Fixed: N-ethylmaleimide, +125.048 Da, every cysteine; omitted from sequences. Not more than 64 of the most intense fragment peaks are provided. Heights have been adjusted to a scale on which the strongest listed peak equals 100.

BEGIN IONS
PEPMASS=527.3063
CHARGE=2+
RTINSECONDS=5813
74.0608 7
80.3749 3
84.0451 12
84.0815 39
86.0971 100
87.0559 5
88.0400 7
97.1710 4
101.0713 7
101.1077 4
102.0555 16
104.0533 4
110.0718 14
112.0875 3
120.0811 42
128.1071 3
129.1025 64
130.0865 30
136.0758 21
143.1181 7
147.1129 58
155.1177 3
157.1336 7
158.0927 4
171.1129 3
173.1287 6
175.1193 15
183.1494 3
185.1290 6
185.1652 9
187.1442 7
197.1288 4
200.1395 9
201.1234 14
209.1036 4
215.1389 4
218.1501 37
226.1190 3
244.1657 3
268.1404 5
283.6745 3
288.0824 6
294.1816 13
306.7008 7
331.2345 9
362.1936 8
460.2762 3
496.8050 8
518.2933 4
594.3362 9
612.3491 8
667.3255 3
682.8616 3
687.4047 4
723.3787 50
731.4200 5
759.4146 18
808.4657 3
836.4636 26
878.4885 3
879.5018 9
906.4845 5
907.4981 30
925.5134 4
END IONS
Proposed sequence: [Gln->pyro-Glu]-QRVNIEIAK
Match probability: 99%
Calculated mass: 1052.5978 Da
Matched intensity: 68%
Protein match: Intermembrane lipid transfer protein Vps13 (Vps13, A1Z713)
Species: Drosophila melanogaster
Precursor neutral mass: 1052.598 Da
Order taken from the database: Q1-R2, N4-I5
Peak labels: y1 at 147.1129 | y2 at 218.1501 | y3 at 331.2345 | y4 at 460.2762 | y6 at 687.4047 | b2 at 268.1404 | b5 at 594.3362 | b6 at 723.3787 | b6++ at 362.1936 | b7 at 836.4636 | b8 at 907.4981 | y1-H2O at 129.1025 | y1-NH3 at 130.0865 | y2-H2O at 200.1395 | y2-NH3 at 201.1234 | a1 at 84.0451 | a7 at 808.4657 | a8 at 879.5018 | internal IA-CO at 157.1336 | internal IA at 185.1290 | Imm-K-NH3 at 84.0815 | Imm-L/I at 86.0971 | Imm-N at 87.0559 | Imm-Q at 101.0713 | Imm-K at 101.1077 | Imm-E at 102.0555 | Imm-R-NH3 at 112.0875

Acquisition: Sample origin: Drosophila melanogaster. Digestion of the proteins employed trypsin. Fragmentation by HCD; spectra measured on Q Exactive Plus.